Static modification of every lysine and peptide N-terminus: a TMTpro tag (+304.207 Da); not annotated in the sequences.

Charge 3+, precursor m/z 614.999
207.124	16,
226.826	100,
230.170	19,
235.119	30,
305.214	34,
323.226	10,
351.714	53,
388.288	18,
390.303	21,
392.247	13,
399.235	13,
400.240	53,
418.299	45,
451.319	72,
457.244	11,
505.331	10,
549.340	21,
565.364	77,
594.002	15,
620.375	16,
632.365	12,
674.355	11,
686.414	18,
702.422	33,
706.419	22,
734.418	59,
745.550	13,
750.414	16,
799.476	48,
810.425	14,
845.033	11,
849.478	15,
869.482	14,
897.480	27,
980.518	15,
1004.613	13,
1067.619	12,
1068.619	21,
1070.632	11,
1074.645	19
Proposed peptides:
  IMANYM(ox)PHNK, probability 99%
Mods: oxidation on M6; Formula: C69[13C]14H133N17[15N]4O21S2; Bonds covered: 9 of 9
Ions assigned: y1 451.319, y2 565.364, y3 702.422, y3 2+ 351.714, y4 799.476, y4 2+ 400.240, b1 418.299, b2 549.340, b3 620.375, b4 734.418, b5 897.480, b6-CH4SO 980.518, a1 390.303, a4 706.419, a5 869.482, PH-CO internal 207.124, PH internal 235.119, tag ion 305.214

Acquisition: Digestion: trypsin. These spectra were measured on Orbitrap Fusion Lumos.